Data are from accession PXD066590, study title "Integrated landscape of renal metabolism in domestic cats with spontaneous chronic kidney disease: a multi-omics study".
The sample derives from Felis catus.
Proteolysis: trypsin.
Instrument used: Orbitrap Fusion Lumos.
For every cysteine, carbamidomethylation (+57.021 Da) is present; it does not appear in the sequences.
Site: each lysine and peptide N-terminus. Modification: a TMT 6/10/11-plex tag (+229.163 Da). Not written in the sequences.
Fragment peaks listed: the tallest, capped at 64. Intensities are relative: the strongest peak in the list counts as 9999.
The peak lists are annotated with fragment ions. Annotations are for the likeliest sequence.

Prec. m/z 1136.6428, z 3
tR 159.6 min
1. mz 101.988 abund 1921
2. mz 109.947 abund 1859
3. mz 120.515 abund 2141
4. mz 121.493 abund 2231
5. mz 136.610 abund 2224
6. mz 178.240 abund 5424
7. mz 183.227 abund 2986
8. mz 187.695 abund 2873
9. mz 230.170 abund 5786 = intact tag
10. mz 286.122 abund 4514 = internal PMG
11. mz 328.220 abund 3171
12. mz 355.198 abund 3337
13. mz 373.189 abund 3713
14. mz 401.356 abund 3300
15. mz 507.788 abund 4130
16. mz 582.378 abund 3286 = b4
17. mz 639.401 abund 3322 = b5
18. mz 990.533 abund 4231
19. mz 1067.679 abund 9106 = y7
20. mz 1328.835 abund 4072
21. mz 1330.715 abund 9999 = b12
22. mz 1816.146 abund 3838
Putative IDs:
1) APALGGSFTGLEPMGLLWALEPEKPLVR: uncertain
Observed mass: 3406.907 Da